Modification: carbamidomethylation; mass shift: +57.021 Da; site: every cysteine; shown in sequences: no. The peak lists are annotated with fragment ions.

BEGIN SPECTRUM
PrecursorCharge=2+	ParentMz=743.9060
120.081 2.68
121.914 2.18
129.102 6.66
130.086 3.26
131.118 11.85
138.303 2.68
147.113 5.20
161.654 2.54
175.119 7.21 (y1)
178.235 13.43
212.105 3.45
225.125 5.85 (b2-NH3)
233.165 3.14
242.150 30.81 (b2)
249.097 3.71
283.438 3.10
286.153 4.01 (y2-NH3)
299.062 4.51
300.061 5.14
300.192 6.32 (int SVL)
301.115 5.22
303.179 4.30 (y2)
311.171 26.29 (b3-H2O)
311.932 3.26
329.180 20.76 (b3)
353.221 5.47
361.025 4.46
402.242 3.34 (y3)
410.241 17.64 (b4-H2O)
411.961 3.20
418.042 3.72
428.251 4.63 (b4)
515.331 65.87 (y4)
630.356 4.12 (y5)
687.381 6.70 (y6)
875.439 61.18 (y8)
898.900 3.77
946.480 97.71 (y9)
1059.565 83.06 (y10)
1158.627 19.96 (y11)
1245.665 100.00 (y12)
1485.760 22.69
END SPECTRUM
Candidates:
* IQSVLAMGGN(deam)LVQR	0.99
Modifications: deamidation on N10
Molecular formula: C63H111N19O20S
Monoisotopic mass: 1485.7973 Da
Mass error: +0.1 ppm
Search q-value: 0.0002
Precursor neutral mass: 1485.797 Da

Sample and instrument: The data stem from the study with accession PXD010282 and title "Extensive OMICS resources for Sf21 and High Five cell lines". Species listed for the study: Spodoptera frugiperda and Trichoplusia ni. Enzymatic digestion was performed using trypsin. Multiply charged fragments may be listed at their singly charged m/z, since the data were charge-deconvoluted.